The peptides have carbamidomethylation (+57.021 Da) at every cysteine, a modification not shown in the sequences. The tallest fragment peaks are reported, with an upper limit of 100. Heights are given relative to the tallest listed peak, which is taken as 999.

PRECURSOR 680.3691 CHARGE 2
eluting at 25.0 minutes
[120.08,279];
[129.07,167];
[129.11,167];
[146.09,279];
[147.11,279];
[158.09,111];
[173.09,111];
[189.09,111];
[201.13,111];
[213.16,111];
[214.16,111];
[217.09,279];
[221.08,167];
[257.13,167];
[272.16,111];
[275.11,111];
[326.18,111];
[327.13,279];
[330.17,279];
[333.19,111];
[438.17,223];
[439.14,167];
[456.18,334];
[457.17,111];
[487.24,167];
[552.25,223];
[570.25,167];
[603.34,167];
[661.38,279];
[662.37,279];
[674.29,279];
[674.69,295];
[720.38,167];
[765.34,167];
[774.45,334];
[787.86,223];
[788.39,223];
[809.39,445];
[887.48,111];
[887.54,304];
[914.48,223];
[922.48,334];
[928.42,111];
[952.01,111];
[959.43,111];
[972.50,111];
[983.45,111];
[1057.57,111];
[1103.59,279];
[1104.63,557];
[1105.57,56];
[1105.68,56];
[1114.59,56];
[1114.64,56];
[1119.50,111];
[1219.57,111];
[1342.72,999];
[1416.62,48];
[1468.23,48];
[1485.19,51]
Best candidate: QQSELIQCLIK
Assignment confidence: 98%
Next best: none found
Molecular formula: C58H102N16O19S | Neutral mass: 1358.724 Da
Annotated peaks: 774.45 = y6, 456.18 = b4-NH3, 887.54 = y7, 661.38 = y5, 147.11 = y1, 327.13 = b3-NH3, 1103.59 = y9, 257.13 = b2

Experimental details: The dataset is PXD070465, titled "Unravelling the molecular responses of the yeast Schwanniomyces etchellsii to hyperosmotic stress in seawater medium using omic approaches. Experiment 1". Conditions of this sample: organism: Schwanniomyces etchellsii; strain: CECT 11406; material: yeast cells. Digestion protease: trypsin. Note that the instrument was TripleTOF 6600+.